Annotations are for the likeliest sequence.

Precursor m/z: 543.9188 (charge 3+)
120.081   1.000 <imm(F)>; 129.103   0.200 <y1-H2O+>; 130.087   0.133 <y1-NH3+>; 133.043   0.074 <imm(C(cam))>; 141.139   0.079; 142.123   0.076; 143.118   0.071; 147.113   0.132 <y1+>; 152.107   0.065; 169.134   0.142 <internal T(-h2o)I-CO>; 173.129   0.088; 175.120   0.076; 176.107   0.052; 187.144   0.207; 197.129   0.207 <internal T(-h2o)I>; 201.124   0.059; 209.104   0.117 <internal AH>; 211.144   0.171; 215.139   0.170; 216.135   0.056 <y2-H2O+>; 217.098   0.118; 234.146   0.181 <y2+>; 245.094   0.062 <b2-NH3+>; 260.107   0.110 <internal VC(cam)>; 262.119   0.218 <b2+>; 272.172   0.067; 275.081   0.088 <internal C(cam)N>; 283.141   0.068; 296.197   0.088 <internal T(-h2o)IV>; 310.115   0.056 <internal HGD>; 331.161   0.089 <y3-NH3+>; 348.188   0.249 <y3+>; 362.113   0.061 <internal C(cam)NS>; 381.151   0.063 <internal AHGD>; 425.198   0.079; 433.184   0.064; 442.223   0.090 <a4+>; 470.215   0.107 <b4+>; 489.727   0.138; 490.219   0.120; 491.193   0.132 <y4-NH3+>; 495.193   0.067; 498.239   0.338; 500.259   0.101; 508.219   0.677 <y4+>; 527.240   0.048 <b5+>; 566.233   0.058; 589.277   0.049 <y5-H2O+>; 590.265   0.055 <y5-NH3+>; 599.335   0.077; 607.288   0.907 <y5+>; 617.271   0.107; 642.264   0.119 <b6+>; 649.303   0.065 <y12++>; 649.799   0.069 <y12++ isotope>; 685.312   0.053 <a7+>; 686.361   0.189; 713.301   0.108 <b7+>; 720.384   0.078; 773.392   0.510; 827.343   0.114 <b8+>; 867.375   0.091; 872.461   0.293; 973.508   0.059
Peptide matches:
#1 FNAHGDANT(-h2o)IVC(cam)NSK (confidence 90%)
Molecular formula: C68H104N22O23S | Calculated mass: 1628.7365 Da | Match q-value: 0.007 | Protein: Galectin-1 (LGALS1, P09382) | Taxon: Homo sapiens | Measured neutral mass: 1628.735 Da | Stretches of unproven order: F1-N2, T9-I10

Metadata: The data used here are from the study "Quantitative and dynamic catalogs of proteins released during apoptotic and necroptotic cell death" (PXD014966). The sample originates from Homo sapiens. Sample conditions: time: 1 h; method: label-free. Digestion enzyme: trypsin. These are HCD spectra.